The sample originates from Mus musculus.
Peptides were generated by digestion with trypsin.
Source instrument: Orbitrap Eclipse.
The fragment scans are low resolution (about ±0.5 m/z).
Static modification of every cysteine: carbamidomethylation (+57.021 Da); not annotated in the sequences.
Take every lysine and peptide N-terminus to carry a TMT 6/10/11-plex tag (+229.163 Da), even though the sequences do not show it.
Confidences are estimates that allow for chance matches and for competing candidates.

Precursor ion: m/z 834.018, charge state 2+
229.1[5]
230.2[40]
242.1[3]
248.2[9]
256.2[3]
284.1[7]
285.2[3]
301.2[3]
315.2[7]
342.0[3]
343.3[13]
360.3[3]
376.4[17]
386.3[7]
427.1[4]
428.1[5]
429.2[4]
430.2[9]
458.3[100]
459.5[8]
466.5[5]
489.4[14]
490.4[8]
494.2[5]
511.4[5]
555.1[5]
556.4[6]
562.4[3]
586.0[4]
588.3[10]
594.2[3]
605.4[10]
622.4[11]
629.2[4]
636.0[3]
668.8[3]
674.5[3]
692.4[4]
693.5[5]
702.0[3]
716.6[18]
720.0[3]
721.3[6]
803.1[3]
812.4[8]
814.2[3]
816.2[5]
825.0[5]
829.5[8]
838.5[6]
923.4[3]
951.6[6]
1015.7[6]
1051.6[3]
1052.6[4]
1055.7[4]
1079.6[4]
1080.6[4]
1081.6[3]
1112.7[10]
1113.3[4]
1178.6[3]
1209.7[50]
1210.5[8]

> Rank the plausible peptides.
1) LDPPWIQVLK: 99%

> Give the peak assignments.
315.2  a1
343.3  b1
376.4  y1
430.2  a2
458.3  b2
459.5  b2 13C
489.4  y2
588.3  y3
605.4  y8 2+
716.6  y4
829.5  y5
838.5  b5
951.6  b6
1015.7  y6
1079.6  b7
1112.7  y7
1209.7  y8

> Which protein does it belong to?
Low affinity immunoglobulin gamma Fc region receptor III (Fcgr3, P08508), residues 39 to 48.